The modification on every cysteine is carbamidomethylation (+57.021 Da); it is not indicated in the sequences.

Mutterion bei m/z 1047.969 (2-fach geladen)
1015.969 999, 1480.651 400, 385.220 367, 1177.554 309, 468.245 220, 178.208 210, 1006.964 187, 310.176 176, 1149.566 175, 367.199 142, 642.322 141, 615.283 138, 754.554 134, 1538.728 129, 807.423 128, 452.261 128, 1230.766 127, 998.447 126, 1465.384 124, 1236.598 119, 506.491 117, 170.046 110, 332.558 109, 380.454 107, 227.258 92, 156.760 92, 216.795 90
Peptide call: RIDAGEASTFESTDM[Oxidation]TGYK
ID confidence: 90%
Close rivals: none close
Modifications: oxidation on M15
Formula: C87H135N23O35S
Calculated monoisotopic mass: 2093.9212 Da
Bond coverage: 7 of 18
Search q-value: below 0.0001
Organism: Flavobacterium johnsoniae
Measured neutral mass: 2093.923 Da
Stretches of unproven order: R1-D3, A4-E6, A7-E11, S12-D14, Y18-K19
Interpreted peaks: parent-CH4SO 2+ = 1015.969 | b14 = 1480.651 | b3 = 385.220 | b11 = 1177.554 | y4 = 468.245 | y2 = 310.176 | y3 = 367.199 | b6 = 642.322 | y5 = 615.283

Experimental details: The sample under study is from Flavobacterium johnsoniae UW101. Protein cleavage by trypsin. Instrument = Orbitrap Fusion Lumos.